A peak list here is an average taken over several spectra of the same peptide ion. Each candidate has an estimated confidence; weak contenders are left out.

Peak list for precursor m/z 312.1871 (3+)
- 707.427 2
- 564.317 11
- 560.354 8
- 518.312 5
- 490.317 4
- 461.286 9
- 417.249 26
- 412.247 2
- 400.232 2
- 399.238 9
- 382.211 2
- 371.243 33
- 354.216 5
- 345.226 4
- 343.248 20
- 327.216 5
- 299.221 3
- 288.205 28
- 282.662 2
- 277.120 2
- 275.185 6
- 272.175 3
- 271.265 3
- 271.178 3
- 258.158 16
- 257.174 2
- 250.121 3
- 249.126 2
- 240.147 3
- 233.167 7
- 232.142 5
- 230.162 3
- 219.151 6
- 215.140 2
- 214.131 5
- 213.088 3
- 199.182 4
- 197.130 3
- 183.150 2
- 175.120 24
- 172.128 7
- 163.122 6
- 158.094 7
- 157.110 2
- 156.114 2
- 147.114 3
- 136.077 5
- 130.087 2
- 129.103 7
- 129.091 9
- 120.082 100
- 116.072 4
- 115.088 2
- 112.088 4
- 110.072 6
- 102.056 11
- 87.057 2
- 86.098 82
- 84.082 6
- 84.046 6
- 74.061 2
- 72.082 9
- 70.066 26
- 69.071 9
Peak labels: 175.120 [y1], 288.205 [y2], 417.249 [y3], 564.317 [y4], 282.662 [y4^2], 258.158 [b2], 371.243 [b3], 518.312 [b4], 157.110 [y1-H2O], 158.094 [y1-NH3], 271.178 [y2-NH3], 399.238 [y3-H2O], 240.147 [b2-H2O], 354.216 [b3-NH3], 230.162 [a2], 343.248 [a3], 490.317 [a4], 197.130 [int(TI-H2O)], 215.140 [int(TI)], 249.126 [int(FE-CO)], 277.120 [int(FE)], 74.061 [T immonium], 84.046 [E-H2O immonium], 86.098 [L/I immonium], 102.056 [E immonium], 112.088 [R-NH3 immonium], 120.082 [F immonium]
Sequences that fit:
* RTIFELR (confidence 99%)
Elemental formula: C42H71N13O11; Protein: DNA gyrase subunit A (gyrA, P0AES4); Position in protein: 365-371

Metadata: Sample organism: Escherichia coli. The method of fragmentation was HCD.